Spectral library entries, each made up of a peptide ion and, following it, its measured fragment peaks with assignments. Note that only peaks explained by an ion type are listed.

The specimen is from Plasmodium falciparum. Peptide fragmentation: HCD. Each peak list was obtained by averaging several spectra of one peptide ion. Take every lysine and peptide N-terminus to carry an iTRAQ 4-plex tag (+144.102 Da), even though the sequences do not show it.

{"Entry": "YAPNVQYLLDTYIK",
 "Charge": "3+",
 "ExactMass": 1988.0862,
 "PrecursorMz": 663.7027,
 "peakList": {"101.071": [1002, "Imm-Q"], "136.076": [9937, "Imm-Y"], "145.109": [1304, "tag ion"], "199.181": [859, "LL-CO internal"], "201.124": [671, "LD-CO internal"], "212.104": [884, "PN internal"], "217.083": [611, "DT internal"], "227.176": [531, "LL internal"], "228.135": [1589, "VQ internal"], "229.119": [695, "LD internal"], "237.124": [541, "TY-CO internal"], "249.161": [1020, "YL-CO internal"], "265.119": [478, "TY internal"], "277.155": [593, "YL internal"], "291.216": [10000, "y1+"], "308.173": [551, "b1+"], "311.173": [455, "PNV internal"], "312.157": [526, "LDT-H2O internal"], "330.167": [468, "LDT internal"], "379.211": [2086, "b2+"], "404.301": [5591, "y2+"], "439.231": [645, "PNVQ internal"], "567.365": [2085, "y3+"], "590.308": [6611, "b4+"], "661.384": [923, "a5+"], "668.413": [2625, "y4+"], "689.377": [3242, "b5+"], "715.388": [338, "PNVQYL internal"], "765.432": [669, "y5-H2O+"], "783.441": [2683, "y5+"], "789.445": [447, "a6+"], "817.436": [5093, "b6+"], "878.515": [434, "y6-H2O+"], "896.526": [1716, "y6+"], "980.499": [1724, "b7+"], "1009.608": [577, "y7+"], "1093.583": [376, "b8+"]}}
Conf.: firm

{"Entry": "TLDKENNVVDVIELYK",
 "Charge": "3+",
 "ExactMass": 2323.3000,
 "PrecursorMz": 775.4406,
 "peakList": {"136.076": [1486, "Imm-Y"], "145.109": [1304, "tag ion"], "187.108": [221, "VD-CO internal"], "215.103": [250, "VD internal"], "215.139": [384, "IE-CO internal"], "218.162": [359, "a1+"], "243.134": [446, "IE internal"], "246.157": [359, "b1+"], "274.188": [225, "y1-NH3+"], "291.215": [5024, "y1+"], "402.247": [481, "KE internal"], "438.257": [445, "b5++"], "454.278": [4441, "y2+"], "474.268": [2122, "b3+"], "495.280": [1097, "b6++"], "516.290": [190, "KEN internal"], "543.295": [378, "b7-H2O++"], "543.790": [573, "b7-NH3++"], "552.300": [10000, "b7++"], "567.363": [3132, "y3+"], "593.325": [426, "b8-NH3++"], "601.835": [5640, "b8++"], "630.334": [424, "KENN internal"], "642.858": [255, "b9-NH3++"], "651.369": [1663, "b9++"], "678.396": [1043, "y4-H2O+"], "696.405": [2971, "y4+"], "699.877": [317, "b10-H2O++"], "708.883": [5459, "b10++"], "758.418": [1021, "b11++"], "769.767": [307, "precursor-NH3+++"], "809.489": [2000, "y5+"], "875.503": [228, "b5+"], "879.479": [561, "b13++"], "908.559": [826, "y6+"], "926.025": [253, "y13++"], "1023.585": [1083, "y7+"], "1122.651": [654, "y8+"]}}
Conf.: firm

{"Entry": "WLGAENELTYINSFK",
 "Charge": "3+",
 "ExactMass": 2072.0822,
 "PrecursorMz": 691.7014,
 "peakList": {"102.055": [1929, "Imm-E"], "136.076": [9326, "Imm-Y"], "145.109": [2546, "tag ion"], "159.092": [1814, "Imm-W"], "242.151": [1007, "LGA internal"], "291.216": [10000, "y1+"], "331.191": [834, "b1+"], "438.286": [2295, "y2+"], "444.275": [755, "b2+"], "501.298": [850, "b3+"], "525.319": [1671, "y3+"], "572.337": [1412, "b4+"], "622.336": [1006, "y4-NH3+"], "639.363": [2949, "y4+"], "701.378": [1692, "b5+"], "752.448": [1560, "y5+"], "815.421": [1593, "b6+"], "915.514": [699, "y6+"], "944.473": [3018, "b7+"], "1016.552": [1072, "y7+"], "1140.587": [946, "b9-H2O+"]}}
Conf.: firm

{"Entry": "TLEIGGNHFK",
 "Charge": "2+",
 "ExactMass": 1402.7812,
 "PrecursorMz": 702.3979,
 "peakList": {"110.071": [837, "Imm-H"], "145.109": [1912, "tag ion"], "218.162": [2041, "a1+"], "243.134": [202, "LE internal"], "246.157": [2334, "b1+"], "285.135": [185, "HF internal"], "291.215": [4096, "y1+"], "309.130": [175, "GNH internal"], "331.246": [322, "a2+"], "341.231": [212, "b2-H2O+"], "359.241": [1313, "b2+"], "366.152": [411, "GGNH internal"], "402.218": [309, "y6++"], "438.283": [5820, "y2+"], "458.760": [357, "y7++"], "460.289": [1662, "a3+"], "470.272": [380, "b3-H2O+"], "483.760": [458, "b8++"], "488.284": [10000, "b3+"], "573.375": [612, "a4+"], "575.343": [3050, "y3+"], "579.825": [267, "y9++"], "583.356": [189, "b4-H2O+"], "601.368": [3097, "b4+"], "658.391": [972, "b5+"], "672.361": [350, "y4-NH3+"], "689.385": [723, "y4+"], "693.393": [2394, "precursor-H2O++"], "693.889": [2599, "precursor-NH3++"], "715.411": [518, "b6+"], "729.381": [180, "y5-NH3+"], "746.407": [1538, "y5+"], "786.402": [857, "y6-NH3+"], "801.458": [479, "a7+"], "803.429": [8175, "y6+"], "829.455": [1784, "b7+"], "899.489": [601, "y7-NH3+"], "916.513": [4482, "y7+"], "938.518": [867, "a8+"], "966.514": [1069, "b8+"], "1027.545": [728, "y8-H2O+"], "1045.555": [2132, "y8+"], "1085.588": [316, "a9+"], "1113.583": [434, "b9+"], "1140.635": [186, "y9-H2O+"], "1141.614": [368, "y9-NH3+"], "1158.639": [2271, "y9+"]}}
Conf.: firm

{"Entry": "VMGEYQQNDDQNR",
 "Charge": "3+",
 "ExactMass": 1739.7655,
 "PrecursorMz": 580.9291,
 "peakList": {"101.071": [1284, "Imm-Q"], "136.075": [7158, "Imm-Y"], "175.118": [804, "y1+"], "244.178": [556, "b1+"], "292.128": [884, "YQ internal"], "400.187": [583, "y3-NH3+"], "417.217": [1616, "y3+"], "432.239": [1266, "b3+"], "532.240": [2057, "y4+"], "561.281": [10000, "b4+"], "562.277": [904, "b4+ isotope"], "647.274": [2004, "y5+"], "696.349": [651, "a5+"], "724.338": [3103, "b5+"], "761.314": [4719, "y6+"], "852.395": [1968, "b6+"], "872.343": [1840, "y7-NH3+"], "889.370": [2004, "y7+"]}}
Conf.: firm

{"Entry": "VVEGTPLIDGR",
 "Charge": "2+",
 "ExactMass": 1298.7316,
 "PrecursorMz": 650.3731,
 "peakList": {"145.107": [2609, "tag ion"], "157.107": [371, "y1-H2O+"], "158.092": [2158, "y1-NH3+"], "175.119": [1535, "y1+"], "183.149": [993, "PL-CO internal"], "211.144": [940, "PL internal"], "215.114": [2310, "y2-NH3+"], "216.180": [709, "a1+"], "232.140": [6638, "y2+"], "244.176": [1569, "b1+"], "330.140": [330, "y3-NH3+"], "343.246": [964, "b2+"], "347.167": [1039, "y3+"], "439.256": [1049, "PLID internal"], "444.293": [849, "a3+"], "460.251": [701, "y4+"], "472.288": [5397, "b3+"], "529.310": [2515, "b4+"], "573.333": [451, "y5+"], "602.362": [1247, "a5+"], "612.347": [4878, "b5-H2O+"], "630.357": [3303, "b5+"], "641.367": [4247, "precursor-H2O++"], "653.362": [1068, "y6-NH3+"], "670.388": [10000, "y6+"], "727.409": [442, "b6+"], "771.436": [1653, "y7+"], "810.446": [559, "y8-H2O+"], "828.456": [8978, "y8+"], "840.497": [1100, "b7+"], "939.489": [1005, "y9-H2O+"], "957.499": [5467, "y9+"], "1056.567": [5672, "y10+"], "1068.613": [854, "b9+"]}}
Conf.: firm